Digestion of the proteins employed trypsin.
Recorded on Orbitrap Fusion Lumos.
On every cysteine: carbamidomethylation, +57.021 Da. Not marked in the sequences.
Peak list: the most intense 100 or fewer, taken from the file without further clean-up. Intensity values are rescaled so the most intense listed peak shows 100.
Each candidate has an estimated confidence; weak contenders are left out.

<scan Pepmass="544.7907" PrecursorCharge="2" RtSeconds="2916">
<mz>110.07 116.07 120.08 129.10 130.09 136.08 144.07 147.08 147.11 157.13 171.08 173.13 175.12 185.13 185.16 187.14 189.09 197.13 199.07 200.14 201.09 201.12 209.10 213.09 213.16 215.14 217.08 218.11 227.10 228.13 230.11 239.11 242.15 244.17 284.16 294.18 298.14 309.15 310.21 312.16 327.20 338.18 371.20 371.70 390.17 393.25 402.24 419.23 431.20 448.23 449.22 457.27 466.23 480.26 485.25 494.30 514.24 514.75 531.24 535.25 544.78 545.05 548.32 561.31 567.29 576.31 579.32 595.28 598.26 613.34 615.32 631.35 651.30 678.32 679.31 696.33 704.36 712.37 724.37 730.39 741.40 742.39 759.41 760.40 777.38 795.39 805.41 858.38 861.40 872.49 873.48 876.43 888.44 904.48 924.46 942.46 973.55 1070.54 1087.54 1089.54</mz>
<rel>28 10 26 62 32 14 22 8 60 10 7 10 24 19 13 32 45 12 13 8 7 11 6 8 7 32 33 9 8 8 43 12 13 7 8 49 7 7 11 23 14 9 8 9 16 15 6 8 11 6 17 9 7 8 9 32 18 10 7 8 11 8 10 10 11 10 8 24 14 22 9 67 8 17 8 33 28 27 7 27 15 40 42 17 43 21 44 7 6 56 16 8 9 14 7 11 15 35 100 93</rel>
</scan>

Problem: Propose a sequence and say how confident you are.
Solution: DTLQHTVFK, secure

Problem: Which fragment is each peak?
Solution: y5 631.35; y1-18 129.10; y1 147.11; y7 872.49; y2 294.18; a2 189.09; b7-18 777.38; y6 759.41; y6-17 742.39; b6 696.33; b2 217.08; y1-17 130.09; int. TL-28 187.14; y4 494.30; int. TL 215.14; Imm-H 110.07; Imm-F 120.08; b5 595.28; b3-18 312.16; y5-18 613.34; b7 795.39; b6-18 678.32; y8 973.55; y6-18 741.40; y3 393.25; b2-18 199.07; int. LQ 242.15; int. HT 239.11; int. TL-18 197.13; b8 942.46; int. TV 201.12; a5 567.29; int. TV-28 173.13; y6-17^2 371.70; int. HTV 338.18; int. HTVF 485.25; b6-17 679.31; y6-18^2 371.20; int. TLQH 480.26; b8-18 924.46; b5^2 298.14

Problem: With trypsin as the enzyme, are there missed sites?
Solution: Missed cleavages: none.

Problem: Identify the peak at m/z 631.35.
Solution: The ion at m/z 631.35 is y5, corresponding to the last 5 residues (HTVFK), charge 1+.

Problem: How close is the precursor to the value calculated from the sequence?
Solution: The expected m/z is 544.7904, making the error +0.6 ppm.